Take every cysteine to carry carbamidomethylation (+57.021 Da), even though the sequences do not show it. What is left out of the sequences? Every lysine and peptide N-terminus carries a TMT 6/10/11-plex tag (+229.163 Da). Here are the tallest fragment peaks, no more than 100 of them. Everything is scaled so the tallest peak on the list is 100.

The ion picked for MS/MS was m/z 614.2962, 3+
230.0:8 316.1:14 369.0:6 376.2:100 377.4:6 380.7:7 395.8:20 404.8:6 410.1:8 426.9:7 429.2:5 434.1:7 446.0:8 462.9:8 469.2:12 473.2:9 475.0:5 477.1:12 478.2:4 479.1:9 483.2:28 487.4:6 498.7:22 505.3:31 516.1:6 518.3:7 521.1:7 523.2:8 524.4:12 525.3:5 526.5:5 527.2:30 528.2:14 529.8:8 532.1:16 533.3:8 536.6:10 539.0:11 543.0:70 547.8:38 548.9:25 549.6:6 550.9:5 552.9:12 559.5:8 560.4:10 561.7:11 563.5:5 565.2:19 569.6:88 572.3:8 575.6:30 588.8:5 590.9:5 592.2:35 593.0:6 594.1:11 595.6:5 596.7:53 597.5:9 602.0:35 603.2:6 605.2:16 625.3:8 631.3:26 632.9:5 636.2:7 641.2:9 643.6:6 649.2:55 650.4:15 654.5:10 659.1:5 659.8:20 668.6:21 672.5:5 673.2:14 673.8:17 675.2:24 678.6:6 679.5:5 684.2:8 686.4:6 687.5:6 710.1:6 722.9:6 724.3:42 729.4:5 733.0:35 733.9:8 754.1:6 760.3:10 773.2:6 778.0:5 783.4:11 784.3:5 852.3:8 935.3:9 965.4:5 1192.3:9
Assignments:
y1 376.2
y1 iso1 377.4
b3-H3PO4 473.2
b7-H3PO4^2+ 483.2
y2 505.3
y7^2+ 529.8
b7^2+ 532.1
a3 543.0
b8-H3PO4^2+ 547.8
b4-H3PO4 572.3
y3 592.2
b8^2+ 596.7
b9^2+ 625.3
y4-H2O 631.3
y4 649.2
b10-H2O^2+ 659.8
b10^2+ 668.6
y11-H3PO4^2+ 673.8
b11-H3PO4^2+ 684.2
y11^2+ 722.9
b11-H2O^2+ 724.3
b11^2+ 733.0
y5-H2O 760.3
b5 783.4
b5 iso1 784.3
b6-H3PO4 852.3
b7-H3PO4 965.4
b8 1192.3
Ranking:
1) S[+79.9663]SSVLS[+79.9663]LEGSEK: 40%
2) SS[+79.9663]SVLS[+79.9663]LEGSEK: 30%
3) SSS[+79.9663]VLS[+79.9663]LEGSEK: 25%
Precursor neutral mass: 1839.867 Da

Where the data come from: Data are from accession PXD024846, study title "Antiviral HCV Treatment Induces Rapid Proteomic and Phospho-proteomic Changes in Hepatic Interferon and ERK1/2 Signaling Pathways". Taxon: Homo sapiens. Recorded for this sample: material: liver biopsy; clinical group: chronic hepatitis C virus infection; treatment: before and after direct-acting antiviral therapy mixed in TMT plex. For these measurements the instrument was Orbitrap Fusion. The fragment scans are low resolution (about ±0.5 m/z).